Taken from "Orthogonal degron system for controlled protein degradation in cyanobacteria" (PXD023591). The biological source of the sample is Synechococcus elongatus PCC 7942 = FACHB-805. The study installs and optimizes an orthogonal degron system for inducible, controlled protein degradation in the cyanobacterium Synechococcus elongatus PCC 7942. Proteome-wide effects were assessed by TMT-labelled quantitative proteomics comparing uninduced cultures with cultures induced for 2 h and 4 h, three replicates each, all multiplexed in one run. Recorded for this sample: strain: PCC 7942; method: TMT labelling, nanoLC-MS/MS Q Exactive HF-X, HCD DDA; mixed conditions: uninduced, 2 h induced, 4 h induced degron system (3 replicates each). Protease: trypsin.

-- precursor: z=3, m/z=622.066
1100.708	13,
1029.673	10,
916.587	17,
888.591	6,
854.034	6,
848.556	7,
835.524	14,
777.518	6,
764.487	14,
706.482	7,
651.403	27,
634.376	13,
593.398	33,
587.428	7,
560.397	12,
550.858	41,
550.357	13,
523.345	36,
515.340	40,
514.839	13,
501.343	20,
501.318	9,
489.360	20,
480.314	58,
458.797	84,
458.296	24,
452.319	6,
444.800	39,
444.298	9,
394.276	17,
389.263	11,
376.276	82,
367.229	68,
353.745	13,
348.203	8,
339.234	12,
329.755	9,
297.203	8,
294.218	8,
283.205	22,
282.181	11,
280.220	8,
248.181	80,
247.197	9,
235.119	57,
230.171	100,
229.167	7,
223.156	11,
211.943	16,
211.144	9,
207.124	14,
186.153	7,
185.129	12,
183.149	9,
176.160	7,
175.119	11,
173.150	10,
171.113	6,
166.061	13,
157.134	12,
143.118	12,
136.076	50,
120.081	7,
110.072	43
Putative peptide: [+229.1629]-K[+229.1629]VTEIAIQFK[+229.1629] (99%)
Theoretical neutral mass: 1863.1802 Da
Backbone bonds with an ion: 8 of 9
Source protein: Glucose-6-phosphate 1-dehydrogenase (zwf, P29686)
Neutral mass: 1863.176 Da
Ions assigned: 376.276 y(1) | 523.345 y(2) | 651.403 y(3) | 764.487 y(4) | 835.524 y(5) | 587.428 b(1) | 294.218 b(1)^2 | 394.276 b(3)^2 | 916.587 b(4) | 458.797 b(4)^2 | 1029.673 b(5) | 515.340 b(5)^2 | 1100.708 b(6) | 550.858 b(6)^2 | 634.376 y(3)-NH3 | 888.591 a(4) | 120.081 F immonium | 230.171 intact tag